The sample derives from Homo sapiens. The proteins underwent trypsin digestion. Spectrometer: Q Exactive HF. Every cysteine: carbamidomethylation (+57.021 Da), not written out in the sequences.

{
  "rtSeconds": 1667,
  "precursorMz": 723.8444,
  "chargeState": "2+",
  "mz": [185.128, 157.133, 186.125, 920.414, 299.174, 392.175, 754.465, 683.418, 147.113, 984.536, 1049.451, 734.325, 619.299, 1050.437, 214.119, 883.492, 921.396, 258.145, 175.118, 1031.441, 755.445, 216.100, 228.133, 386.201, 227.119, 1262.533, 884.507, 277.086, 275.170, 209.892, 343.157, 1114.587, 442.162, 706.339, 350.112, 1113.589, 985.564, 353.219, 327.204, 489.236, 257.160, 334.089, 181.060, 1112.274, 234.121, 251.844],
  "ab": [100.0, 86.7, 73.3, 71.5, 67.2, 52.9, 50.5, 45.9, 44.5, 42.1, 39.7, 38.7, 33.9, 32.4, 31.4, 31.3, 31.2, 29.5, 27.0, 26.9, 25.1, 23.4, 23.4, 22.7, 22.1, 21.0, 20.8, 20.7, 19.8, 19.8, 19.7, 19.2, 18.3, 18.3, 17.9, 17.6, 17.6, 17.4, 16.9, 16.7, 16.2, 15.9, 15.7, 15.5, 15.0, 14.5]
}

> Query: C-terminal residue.
Lysine, i.e. K.

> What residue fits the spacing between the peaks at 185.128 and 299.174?
Gap of 114.046 observed, consistent with residue mass 114.043 for asparagine (N).

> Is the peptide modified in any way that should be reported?
No, none to report.

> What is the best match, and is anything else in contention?
ALNVEWDTDQQK
Match confidence: confident, 99%

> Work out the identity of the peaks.
y1: 147.113
a2: 157.133
b2: 185.128
internal NV-28: 186.125
internal NV: 214.119
internal LN: 228.133
y2-18: 257.160
y2-17: 258.145
y2: 275.170
b3: 299.174
internal LNV: 327.204
y3-17: 386.201
y5: 619.299
y6: 734.325
y7: 920.414
y8-18: 1031.441
y8: 1049.451